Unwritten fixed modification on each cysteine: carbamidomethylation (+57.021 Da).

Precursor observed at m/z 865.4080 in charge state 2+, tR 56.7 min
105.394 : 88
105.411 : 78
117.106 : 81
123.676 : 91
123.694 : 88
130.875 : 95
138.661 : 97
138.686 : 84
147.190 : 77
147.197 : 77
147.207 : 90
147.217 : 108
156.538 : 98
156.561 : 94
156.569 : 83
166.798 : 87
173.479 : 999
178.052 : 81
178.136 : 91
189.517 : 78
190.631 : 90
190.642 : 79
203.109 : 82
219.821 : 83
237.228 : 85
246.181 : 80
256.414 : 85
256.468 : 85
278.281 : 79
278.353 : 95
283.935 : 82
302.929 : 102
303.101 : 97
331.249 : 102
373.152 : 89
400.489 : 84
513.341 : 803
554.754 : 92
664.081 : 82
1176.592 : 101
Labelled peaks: 246.181 [y2 +VK], 513.341 [y5 +PGI], 1176.592 [y11], 373.152 [b3-H2O]
Sequence: EFNYDSSM(+15.99)QVPGIVK, probability 60%; alternatively something unlisted, probability 40%
Measured neutral mass: 1728.801 Da

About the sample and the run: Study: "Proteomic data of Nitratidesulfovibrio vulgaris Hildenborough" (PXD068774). Species of origin: Nitratidesulfovibrio vulgaris str. Hildenborough. Recorded for this sample: strain: Hildenborough DSM 644; material: whole cell pellet; treatment: no sulfamethoxazole; dose: 0 µM; medium: hydrogen, acetate, sulfate; time: day 31, late stationary phase; extract: tryptic digest of crude extract. Digestion protease: trypsin. Tandem mass spectra were obtained on Orbitrap Fusion by means of HCD fragmentation.